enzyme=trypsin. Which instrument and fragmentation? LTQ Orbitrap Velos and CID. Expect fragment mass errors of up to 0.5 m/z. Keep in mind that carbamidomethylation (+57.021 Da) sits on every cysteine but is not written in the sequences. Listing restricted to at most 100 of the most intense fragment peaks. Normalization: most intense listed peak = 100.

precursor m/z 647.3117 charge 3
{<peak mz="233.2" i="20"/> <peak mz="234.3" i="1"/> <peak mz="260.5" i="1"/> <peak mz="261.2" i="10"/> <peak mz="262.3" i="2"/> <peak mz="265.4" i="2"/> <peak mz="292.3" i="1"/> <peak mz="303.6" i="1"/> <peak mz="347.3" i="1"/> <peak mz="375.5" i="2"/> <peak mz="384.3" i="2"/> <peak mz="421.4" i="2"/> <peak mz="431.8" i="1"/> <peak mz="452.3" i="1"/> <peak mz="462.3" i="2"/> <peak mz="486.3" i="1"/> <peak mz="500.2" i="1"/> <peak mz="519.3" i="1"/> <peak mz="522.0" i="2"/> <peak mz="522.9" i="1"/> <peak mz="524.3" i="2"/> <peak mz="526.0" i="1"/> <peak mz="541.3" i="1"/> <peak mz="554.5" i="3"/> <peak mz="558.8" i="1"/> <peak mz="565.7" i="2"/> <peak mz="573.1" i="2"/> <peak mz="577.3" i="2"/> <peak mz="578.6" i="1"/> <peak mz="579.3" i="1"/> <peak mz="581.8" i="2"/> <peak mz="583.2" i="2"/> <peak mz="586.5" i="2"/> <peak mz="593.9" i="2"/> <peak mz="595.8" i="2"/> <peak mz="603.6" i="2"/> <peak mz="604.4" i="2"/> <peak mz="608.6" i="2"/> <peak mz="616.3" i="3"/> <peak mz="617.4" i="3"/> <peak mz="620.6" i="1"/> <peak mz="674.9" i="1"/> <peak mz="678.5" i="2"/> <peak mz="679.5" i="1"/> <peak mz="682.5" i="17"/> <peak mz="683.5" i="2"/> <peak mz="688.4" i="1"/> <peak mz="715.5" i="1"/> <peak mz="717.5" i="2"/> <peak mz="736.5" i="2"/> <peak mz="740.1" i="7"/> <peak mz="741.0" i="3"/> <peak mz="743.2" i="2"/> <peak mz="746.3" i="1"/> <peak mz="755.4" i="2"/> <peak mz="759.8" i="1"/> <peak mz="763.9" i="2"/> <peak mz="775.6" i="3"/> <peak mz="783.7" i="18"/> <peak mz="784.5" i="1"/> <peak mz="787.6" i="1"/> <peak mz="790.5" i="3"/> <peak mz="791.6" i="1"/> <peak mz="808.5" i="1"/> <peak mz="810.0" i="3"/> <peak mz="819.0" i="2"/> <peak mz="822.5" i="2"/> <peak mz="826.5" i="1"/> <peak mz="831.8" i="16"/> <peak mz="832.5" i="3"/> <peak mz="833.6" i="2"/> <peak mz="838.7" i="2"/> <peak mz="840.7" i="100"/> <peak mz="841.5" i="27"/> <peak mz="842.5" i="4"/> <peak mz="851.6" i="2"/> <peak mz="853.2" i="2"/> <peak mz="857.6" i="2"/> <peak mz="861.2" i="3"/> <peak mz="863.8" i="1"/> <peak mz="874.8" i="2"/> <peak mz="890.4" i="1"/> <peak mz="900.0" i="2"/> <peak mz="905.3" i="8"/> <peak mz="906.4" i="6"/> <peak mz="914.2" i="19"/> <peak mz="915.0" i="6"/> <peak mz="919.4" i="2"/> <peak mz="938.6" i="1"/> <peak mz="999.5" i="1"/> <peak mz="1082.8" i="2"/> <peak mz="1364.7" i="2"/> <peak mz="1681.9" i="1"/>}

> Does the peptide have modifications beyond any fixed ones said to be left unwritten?
The answer is yes: dioxidation on W13.

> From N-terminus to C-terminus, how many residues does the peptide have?
Its length is 16 residues.

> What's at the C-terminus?
Lysine [K].

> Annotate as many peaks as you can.
233.2 -> a2, 261.2 -> b2, 421.4 -> b8-H2O++, 462.3 -> b4, 616.3 -> b6-H2O, 682.5 -> y11++, 740.1 -> y12++, 783.7 -> y13++, 790.5 -> b13++, 840.7 -> y14++, 914.2 -> y15++

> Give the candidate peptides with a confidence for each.
* IFNSDGPQKDCVW(+31.99)TIK | probable